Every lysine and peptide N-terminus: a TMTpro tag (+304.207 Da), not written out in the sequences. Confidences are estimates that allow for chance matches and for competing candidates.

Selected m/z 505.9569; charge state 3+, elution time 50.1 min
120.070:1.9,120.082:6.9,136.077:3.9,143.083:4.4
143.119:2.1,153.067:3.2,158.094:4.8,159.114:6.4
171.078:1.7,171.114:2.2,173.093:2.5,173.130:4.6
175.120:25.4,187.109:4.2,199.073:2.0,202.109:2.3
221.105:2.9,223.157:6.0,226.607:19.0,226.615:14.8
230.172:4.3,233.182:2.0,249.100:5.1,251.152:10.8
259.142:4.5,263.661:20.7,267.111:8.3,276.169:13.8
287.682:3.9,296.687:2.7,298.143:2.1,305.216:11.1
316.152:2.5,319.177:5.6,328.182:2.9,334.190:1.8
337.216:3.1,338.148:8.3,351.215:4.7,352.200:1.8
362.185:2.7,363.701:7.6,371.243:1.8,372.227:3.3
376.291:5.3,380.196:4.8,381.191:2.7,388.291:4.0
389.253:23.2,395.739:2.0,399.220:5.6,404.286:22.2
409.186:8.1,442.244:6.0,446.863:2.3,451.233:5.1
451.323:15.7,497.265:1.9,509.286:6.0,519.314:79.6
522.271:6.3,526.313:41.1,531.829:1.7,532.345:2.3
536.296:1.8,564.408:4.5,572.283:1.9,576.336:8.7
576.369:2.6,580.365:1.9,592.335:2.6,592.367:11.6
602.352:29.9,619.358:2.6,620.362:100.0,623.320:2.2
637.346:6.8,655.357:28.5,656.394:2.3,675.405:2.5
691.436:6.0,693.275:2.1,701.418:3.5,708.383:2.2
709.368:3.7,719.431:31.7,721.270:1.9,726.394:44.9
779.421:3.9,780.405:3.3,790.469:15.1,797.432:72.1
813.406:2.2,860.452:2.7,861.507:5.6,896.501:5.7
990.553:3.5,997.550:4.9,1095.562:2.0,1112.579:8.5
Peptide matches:
1. VDTVAAEHLTR (99%)
Mods: only the fixed ones
Formula: C59[13C]7H111N17[15N]2O21
Mass error: +7.3 ppm
Intensity explained: 80%
Cleavages seen: 10 of 10
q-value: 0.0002
Protein's organism: Mus musculus
Stretches of unproven order: none
Assigned peaks: 143.083 AA internal; 143.119 VA-CO internal; 158.094 y1-NH3; 171.114 VA internal; 175.120 y1; 223.157 HL-CO internal; 249.100 EH-H2O internal; 251.152 HL internal; 259.142 y2-NH3; 263.661 y4++; 267.111 EH internal; 276.169 y2; 298.143 DTV-H2O internal; 305.216 intact tag; 316.152 DTV internal; 319.177 y5-H2O++; 328.182 y5++; 334.190 HLT-H2O internal; 338.148 AEH internal; 352.200 HLT internal; 362.185 EHL-H2O internal; 363.701 y6++; 371.243 y3-H2O; 372.227 y3-NH3; 376.291 a1; 380.196 EHL internal; 389.253 y3; 399.220 y7++; 404.286 b1; 409.186 AAEH internal; 451.233 AEHL internal; 509.286 y4-NH3; 519.314 b2; 526.313 y4; 592.367 a3; 602.352 b3-H2O; 620.362 b3; 637.346 y5-H2O; 655.357 y5; 691.436 a4; 701.418 b4-H2O; 708.383 y6-H2O; 709.368 y6-NH3; 719.431 b4; 726.394 y6; 779.421 y7-H2O; 780.405 y7-NH3; 790.469 b5; 797.432 y7; 861.507 b6; 896.501 y8; 990.553 b7; 997.550 y9; 1112.579 y10

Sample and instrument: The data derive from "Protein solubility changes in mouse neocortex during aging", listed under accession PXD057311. The biological material was derived from Mus musculus. Sample details: run type: fraction series; material: neocortex; fraction: basic pH fraction 54. The proteins underwent trypsin digestion. The instrument in this experiment was Orbitrap Exploris 480; ions were fragmented by HCD.